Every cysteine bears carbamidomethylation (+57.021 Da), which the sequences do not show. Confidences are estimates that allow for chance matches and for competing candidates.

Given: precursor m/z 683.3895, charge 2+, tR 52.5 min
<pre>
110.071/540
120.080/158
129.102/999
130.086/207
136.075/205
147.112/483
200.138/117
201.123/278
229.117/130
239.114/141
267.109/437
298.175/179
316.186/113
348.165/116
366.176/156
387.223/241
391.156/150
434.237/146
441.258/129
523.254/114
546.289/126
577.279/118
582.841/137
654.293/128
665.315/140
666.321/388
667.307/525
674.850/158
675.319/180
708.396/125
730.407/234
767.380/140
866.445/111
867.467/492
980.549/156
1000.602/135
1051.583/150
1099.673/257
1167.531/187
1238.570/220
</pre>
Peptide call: HEVVDKVIEAVK
Confidence in the match: probable
Elemental formula: C61H104N16O19 | Calculated mass: 1364.7664 Da | Mass error: -1.4 ppm | Matched intensity: 38% | Backbone bonds with an ion: 3 of 11 | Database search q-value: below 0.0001 | Neutral mass: 1364.764 Da | Order taken from the database: H1-E2, V4-V11
Matched peaks: [(110.071, "imm(H)"), (129.102, "y1-18"), (130.086, "y1-17"), (147.112, "y1"), (239.114, "a2"), (267.109, "b2"), (348.165, "b3-18"), (366.176, "b3"), (1000.602, "y9"), (1099.673, "y10")]
Probably mixed in: KADADVIMGMTSK (2+, m/z 683.84): b2 200.138, y5 523.254, y6 654.293, y7 767.380, y8 866.445, y11 1167.531, y12 1238.570

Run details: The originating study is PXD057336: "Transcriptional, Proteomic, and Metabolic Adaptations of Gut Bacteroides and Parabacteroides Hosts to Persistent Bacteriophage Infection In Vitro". The digestion used trypsin. Note that the data were acquired on Orbitrap Exploris 480 with HCD fragmentation.